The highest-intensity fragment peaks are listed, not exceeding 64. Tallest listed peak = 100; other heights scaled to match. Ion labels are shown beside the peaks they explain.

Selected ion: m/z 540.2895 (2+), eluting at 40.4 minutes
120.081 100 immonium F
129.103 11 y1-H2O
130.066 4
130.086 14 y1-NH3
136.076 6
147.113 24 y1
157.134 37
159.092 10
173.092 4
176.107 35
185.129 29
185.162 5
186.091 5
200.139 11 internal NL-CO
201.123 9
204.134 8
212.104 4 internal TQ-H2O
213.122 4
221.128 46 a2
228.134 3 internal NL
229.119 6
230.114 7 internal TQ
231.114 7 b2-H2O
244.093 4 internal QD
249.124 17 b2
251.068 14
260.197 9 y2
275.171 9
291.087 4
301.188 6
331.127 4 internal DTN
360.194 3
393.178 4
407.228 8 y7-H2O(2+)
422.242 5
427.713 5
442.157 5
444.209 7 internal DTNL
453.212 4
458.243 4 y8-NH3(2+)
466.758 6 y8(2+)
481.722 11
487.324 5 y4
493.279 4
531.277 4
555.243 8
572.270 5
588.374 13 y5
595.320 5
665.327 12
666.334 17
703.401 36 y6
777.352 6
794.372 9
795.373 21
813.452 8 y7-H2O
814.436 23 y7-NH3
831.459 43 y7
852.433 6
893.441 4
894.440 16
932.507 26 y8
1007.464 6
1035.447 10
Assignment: FTQDTNLLK (confidence 99%)
Modifications: none
Molecular formula: C48H78N12O16
Theoretical neutral mass: 1078.5659 Da
Error: -1.3 ppm
Explained intensity: 55%
Bonds covered: 7 of 8
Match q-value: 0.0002
Source protein: DNA, SC009 (AO090009000086, Q2UV18)
Location: 191-199
Taxon: Aspergillus oryzae
Precursor neutral mass: 1078.564 Da

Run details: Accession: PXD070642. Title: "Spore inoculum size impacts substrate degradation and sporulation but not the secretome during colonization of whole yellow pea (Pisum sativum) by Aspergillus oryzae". Species in the dataset: Lathyrus oleraceus and Aspergillus oryzae RIB40. The study asks how spore inoculum size affects solid-state fermentation of whole yellow pea by Aspergillus oryzae, grown for 7 days. Aqueous extracts of colonized peas from different inoculum sizes were compared by secretome proteomics, alongside enzyme assays, colonization, biomass loss and sporulation. Sample conditions: material: aqueous extract of colonized pea; time: 7 days; medium: whole yellow pea (solid-state fermentation). Protein digestion was performed with trypsin. Mass spectrometer: Orbitrap Exploris 480.